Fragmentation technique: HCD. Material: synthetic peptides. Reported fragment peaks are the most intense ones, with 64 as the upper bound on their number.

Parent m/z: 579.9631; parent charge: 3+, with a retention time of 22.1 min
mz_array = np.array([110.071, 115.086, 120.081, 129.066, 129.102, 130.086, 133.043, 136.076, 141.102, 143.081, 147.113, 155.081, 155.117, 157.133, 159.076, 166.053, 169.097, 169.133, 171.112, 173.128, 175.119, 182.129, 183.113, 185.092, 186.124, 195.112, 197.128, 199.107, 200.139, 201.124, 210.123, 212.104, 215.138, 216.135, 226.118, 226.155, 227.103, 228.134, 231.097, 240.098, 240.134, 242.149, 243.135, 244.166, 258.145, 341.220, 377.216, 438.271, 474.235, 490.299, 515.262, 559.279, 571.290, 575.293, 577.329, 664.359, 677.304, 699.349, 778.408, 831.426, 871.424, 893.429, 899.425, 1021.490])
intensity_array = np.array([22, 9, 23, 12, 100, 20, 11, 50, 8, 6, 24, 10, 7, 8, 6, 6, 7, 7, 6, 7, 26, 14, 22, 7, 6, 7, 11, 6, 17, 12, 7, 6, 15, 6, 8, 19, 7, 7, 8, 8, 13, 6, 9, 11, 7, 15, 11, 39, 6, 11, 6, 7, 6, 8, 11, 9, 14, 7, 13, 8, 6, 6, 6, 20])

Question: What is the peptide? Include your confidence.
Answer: QVYTPKGADNSSLTTR
How sure: 0.99

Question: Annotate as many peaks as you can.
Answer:
| m/z | ion |
|---|---|
| 136.08 | imm. Y |
| 175.12 | y(1) |
| 1021.49 | y(10) |
| 200.14 | a(2) |
| 778.41 | y(7) |
| 377.22 | y(3) |
| 577.33 | y(5) |
| 490.30 | y(4) |
| 664.36 | y(6) |
| 575.29 | y(11)^2 |
| 228.13 | b(2) |
| 210.12 | b(2)-H2O |
| 474.24 | b(4)-H2O |
| 893.43 | y(8) |
| 571.29 | b(5)-H2O |

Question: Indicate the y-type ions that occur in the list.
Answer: y1, y3, y4, y5, y6, y7, y8, y10 and y11.